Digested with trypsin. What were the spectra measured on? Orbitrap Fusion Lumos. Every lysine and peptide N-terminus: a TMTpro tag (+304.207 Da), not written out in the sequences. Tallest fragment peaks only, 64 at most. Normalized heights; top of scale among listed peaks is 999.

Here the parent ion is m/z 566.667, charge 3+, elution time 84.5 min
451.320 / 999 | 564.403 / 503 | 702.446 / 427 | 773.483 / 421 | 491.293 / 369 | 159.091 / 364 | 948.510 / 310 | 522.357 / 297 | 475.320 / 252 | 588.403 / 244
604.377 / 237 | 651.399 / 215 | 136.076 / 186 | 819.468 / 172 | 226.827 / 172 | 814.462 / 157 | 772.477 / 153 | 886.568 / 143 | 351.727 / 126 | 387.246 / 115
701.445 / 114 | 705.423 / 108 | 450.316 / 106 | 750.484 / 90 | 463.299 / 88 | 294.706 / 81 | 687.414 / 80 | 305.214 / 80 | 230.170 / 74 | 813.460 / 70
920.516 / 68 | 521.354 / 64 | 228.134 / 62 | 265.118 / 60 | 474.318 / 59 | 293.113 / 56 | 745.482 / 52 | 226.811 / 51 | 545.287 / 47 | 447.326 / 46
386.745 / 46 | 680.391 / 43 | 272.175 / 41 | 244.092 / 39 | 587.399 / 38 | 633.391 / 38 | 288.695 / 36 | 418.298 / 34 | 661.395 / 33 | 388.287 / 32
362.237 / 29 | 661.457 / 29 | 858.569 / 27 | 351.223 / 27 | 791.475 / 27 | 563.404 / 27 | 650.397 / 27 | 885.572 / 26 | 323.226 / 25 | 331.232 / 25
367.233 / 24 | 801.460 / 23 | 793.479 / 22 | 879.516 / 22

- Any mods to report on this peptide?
  No, there is none to report.

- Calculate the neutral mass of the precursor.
  The neutral mass is 1696.979 Da, from (m/z − 1.00728) × 3.

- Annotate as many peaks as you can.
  [(451.32, "y1 +K"), (564.40, "y2 +I"), (750.48, "y3 +W"), (491.29, "b1 +W"), (604.38, "b2 +I"), (705.42, "b3 +T"), (819.47, "b4 +N"), (948.51, "b5 +E"), (367.23, "y3-NH3++"), (687.41, "b3-H2O"), (801.46, "b4-H2O"), (463.30, "a1"), (791.48, "a4"), (920.52, "a5"), (244.09, "int(NE)"), (159.09, "immonium W"), (305.21, "tag ion")]

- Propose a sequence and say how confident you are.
  WITNEWIK
Reliability: 0.99
Probable co-eluting peptide: GILNALYEAK (3+, m/z 567.35): b2 475.32, y2 522.36, b3 588.40, y3 651.40, b4 702.45, b5 773.48, y4 814.46, b6 886.57